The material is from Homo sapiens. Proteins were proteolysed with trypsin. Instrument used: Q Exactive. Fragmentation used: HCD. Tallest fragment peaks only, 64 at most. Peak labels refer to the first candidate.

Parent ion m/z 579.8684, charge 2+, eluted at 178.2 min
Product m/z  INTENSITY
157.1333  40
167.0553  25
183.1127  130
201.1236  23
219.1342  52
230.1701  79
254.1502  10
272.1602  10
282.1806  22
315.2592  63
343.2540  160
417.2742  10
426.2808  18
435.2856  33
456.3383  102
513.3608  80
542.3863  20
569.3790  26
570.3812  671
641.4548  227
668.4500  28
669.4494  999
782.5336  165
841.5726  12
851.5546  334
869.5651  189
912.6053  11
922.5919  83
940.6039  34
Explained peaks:
- 219.1342: y2 +IS
- 343.2540: b1 +[+229.1629]-I
- 456.3383: b2 +L
- 513.3608: b3 +G
- 570.3812: b4 +G
- 669.4494: b5 +V
- 782.5336: b6 +I
- 869.5651: b7 +S
- 940.6039: b8 +A
- 201.1236: y2-H2O
- 272.1602: y3-H2O
- 851.5546: b7-H2O
- 922.5919: b8-H2O
- 315.2592: a1
- 542.3863: a4
- 641.4548: a5
- 841.5726: a7
- 912.6053: a8
- 230.1701: tag ion
Candidate sequences: {"[+229.1629]-ILGGVISAIS": "near certain, 99%"}
Molecular formula: C50[13C]4H96N11[15N]O15; Precursor mass error: -0.0 ppm; Explained intensity: 91%; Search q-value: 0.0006; Protein: Calpain small subunit 1 (CAPNS1, P04632); Protein positions: 61-70; Organism: Homo sapiens; Termini: one end was not made by the enzyme; Order not shown by the fragments: I9-S10